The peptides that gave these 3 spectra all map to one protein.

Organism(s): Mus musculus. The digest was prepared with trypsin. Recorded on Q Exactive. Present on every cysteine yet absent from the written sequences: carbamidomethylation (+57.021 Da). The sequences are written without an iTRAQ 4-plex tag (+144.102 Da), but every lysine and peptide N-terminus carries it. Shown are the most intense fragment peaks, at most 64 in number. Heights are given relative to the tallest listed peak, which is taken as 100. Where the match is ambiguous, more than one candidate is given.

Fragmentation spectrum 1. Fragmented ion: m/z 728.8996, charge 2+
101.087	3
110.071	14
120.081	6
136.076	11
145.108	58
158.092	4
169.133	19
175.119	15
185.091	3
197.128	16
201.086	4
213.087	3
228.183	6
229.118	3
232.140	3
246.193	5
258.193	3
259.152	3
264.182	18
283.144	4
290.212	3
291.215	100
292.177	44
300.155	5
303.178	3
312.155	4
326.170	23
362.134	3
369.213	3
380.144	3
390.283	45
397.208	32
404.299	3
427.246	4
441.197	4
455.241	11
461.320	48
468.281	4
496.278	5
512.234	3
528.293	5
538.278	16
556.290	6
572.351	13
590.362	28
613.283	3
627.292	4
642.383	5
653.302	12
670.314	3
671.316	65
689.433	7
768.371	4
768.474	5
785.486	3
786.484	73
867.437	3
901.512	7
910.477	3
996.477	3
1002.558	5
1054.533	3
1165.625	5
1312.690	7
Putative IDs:
#1 FYTDPVEAVK	99%
Fragment matches: y1 +K (291.215), y2 +V (390.283), y3 +A (461.320), y4 +E (590.362), y5 +V (689.433), y6 +P (786.484), y7 +D (901.512), y8 +T (1002.558), y9 +Y (1165.625), b1 +F (292.177), b2 +Y (455.241), b3 +T (556.290), b4 +D (671.316), b5 +P (768.371), b6 +V (867.437), b7 +E (996.477), y4-H2O (572.351), y6-H2O (768.474), b3-H2O (538.278), b4-H2O (653.302), a1 (264.182), a2 (427.246), a3 (528.293), internal PV-CO (169.133), internal DP-CO (185.091), internal PV (197.128), internal EA (201.086), internal DP (213.087), internal VE (229.118), internal VEA (300.155), internal DPV (312.155), internal PVE (326.170), internal YTD-H2O (362.134), internal YTD (380.144), internal PVEA (397.208), internal DPVE (441.197), internal PVEAV (496.278), F immonium (120.081), Y immonium (136.076), cleaved tag (145.108)

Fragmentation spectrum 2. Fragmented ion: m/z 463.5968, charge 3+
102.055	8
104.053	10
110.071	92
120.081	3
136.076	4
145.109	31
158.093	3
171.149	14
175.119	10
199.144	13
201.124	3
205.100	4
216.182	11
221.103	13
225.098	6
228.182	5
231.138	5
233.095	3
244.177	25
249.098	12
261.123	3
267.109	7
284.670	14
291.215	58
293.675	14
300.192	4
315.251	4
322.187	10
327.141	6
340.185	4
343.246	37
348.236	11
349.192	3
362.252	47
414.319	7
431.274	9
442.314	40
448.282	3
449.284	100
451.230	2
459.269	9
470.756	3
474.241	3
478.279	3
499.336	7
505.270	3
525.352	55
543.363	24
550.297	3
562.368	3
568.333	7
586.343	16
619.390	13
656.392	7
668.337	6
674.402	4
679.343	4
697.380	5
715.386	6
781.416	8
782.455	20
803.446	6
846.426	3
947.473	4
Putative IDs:
#1 VVVTMEHSAK	99%
Fragment matches: y1 +K (291.215), y2 +A (362.252), y3 +S (449.284), y4 +H (586.343), y4++ (293.675), y5 +E (715.386), y6 +M (846.426), y7 +T (947.473), y7++ (474.241), b1 +V (244.177), b2 +V (343.246), b3 +V (442.314), b4 +T (543.363), b5 +M (674.402), b6 +E (803.446), b7++ +H (470.756), y3-H2O (431.274), y4-H2O (568.333), y4-H2O++ (284.670), y5-H2O (697.380), y5-H2O++ (349.192), b4-H2O (525.352), b5-H2O (656.392), b8-H2O++ (505.270), a1 (216.182), a2 (315.251), a3 (414.319), internal VV-CO (171.149), internal VV (199.144), internal VT (201.124), internal TM-CO (205.100), internal HS (225.098), internal TM (233.095), internal EH-H2O (249.098), internal EH (267.109), internal VVT (300.192), E immonium (102.055), M immonium (104.053), H immonium (110.071), cleaved tag (145.109)

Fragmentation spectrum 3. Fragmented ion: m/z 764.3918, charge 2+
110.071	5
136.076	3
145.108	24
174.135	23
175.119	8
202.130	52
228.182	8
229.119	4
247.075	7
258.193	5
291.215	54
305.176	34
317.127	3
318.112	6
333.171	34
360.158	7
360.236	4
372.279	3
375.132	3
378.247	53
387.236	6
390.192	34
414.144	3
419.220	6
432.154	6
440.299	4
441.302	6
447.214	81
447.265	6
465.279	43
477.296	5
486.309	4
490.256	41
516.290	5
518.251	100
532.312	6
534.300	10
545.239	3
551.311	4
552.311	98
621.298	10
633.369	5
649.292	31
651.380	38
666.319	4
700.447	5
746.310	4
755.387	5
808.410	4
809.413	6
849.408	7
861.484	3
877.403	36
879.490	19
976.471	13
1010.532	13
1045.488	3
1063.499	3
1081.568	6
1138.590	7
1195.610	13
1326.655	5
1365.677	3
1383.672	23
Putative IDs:
#1 GMGGAMDLVSSSK	99%
Fragment matches: y1 +K (291.215), y2 +S (378.247), y3 +S (465.279), y4 +S (552.311), y5 +V (651.380), y7 +DL (879.490), y8 +M (1010.532), y9 +A (1081.568), y10 +G (1138.590), y11 +G (1195.610), y12 +M (1326.655), b1 +G (202.130), b2 +M (333.171), b3 +G (390.192), b4 +G (447.214), b5 +A (518.251), b6 +M (649.292), b8 +DL (877.403), b9 +V (976.471), b10 +S (1063.499), y2-H2O (360.236), y3-H2O (447.265), y4-H2O (534.300), y5-H2O (633.369), y7-H2O (861.484), b7-H2O (746.310), b10-H2O (1045.488), a1 (174.135), a2 (305.176), a4 (419.220), a5 (490.256), a6 (621.298), a8 (849.408), prec-H2O++ (755.387), internal DL (229.119), internal MD (247.075), internal MGGA (317.127), internal AMD (318.112), internal MDL (360.158), internal GAMD (375.132), cleaved tag (145.108)

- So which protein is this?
  Succinyl-CoA:3-ketoacid coenzyme A transferase 1, mitochondrial (Oxct1, Q9D0K2).

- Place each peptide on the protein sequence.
  FYTDPVEAVK (42-51), GMGGAMDLVSSSK (422-434), VVVTMEHSAK (437-446).

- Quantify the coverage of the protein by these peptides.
  Coverage 6% (33/520 residues).